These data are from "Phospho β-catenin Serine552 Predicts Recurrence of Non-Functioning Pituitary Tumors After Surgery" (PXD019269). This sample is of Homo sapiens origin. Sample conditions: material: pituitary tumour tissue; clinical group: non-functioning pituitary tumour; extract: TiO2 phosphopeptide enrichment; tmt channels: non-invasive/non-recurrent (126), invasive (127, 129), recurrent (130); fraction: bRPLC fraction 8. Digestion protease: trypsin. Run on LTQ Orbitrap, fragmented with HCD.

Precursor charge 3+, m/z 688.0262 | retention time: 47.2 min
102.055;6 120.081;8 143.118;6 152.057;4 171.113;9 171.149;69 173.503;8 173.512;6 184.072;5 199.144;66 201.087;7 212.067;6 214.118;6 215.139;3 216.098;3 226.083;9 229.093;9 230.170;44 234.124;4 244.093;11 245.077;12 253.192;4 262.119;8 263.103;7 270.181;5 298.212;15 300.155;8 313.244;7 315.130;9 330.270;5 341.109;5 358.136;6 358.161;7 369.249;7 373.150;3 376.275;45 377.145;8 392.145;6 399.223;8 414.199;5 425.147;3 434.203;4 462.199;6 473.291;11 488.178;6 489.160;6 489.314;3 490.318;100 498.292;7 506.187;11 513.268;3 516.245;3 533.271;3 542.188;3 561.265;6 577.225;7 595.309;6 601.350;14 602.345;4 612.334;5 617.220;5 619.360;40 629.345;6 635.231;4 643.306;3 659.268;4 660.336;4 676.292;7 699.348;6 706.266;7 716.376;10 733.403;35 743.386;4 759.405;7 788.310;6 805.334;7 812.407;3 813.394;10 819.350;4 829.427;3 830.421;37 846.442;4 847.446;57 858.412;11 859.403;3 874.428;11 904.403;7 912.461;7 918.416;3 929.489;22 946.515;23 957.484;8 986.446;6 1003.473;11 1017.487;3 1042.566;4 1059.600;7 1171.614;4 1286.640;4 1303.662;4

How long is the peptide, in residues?
The peptide is 16 residues long.

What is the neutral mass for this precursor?
Neutral mass: 2061.057 Da; formula: (m/z − 1.00728) × 3.

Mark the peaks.
376.28 (y1); 490.32 (y2); 619.36 (y3); 733.40 (y4); 847.45 (y5); 946.52 (y6); 1059.60 (y7); 1303.66 (y9); 199.14 (b2); 298.21 (b3); 369.25 (b4); 498.29 (b5); 612.33 (b6); 759.41 (b7); 874.43 (b8); 1003.47 (b9); 473.29 (y2-NH3); 601.35 (y3-H2O); 716.38 (y4-NH3); 830.42 (y5-NH3); 929.49 (y6-NH3); 1042.57 (y7-NH3); 1171.61 (y8-NH3); 1286.64 (y9-NH3); 595.31 (b6-NH3); 986.45 (b9-NH3); 171.15 (a2); 143.12 (VA-CO internal); 171.11 (VA internal); 201.09 (AE internal); 214.12 (VN internal); 216.10 (EN-CO internal); 226.08 (EN-H2O internal); 229.09 (NN internal); 234.12 (NF-CO internal); 244.09 (EN internal); 245.08 (DE internal); 262.12 (NF internal); 263.10 (FD internal); 270.18 (VVA internal); 300.16 (VAE internal); 315.13 (AEN internal); 358.14 (NNE internal); 358.16 (DEI internal); 377.15 (NFD internal); 392.15 (FDE internal); 399.22 (VVAE internal); 414.20 (VAEN internal); 462.20 (AENF internal); 506.19 (ENFD internal); 102.06 (imm. E); 120.08 (imm. F); 230.17 (cleaved tag)

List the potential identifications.
VVVAENFDEIVNNENK[TMT6plex]
Conf.: high
Other candidates: n/a

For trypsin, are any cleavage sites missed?
No missed sites.

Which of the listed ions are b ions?
b2, b3, b4, b5, b6, b7, b8 and b9.

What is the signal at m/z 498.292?
For m/z 498.292, the assignment is b5: the first 5 residues (VVVAE), charge 1+.

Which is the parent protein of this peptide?
Protein disulfide-isomerase A3 (PDIA3, P30101), residues 380 to 395.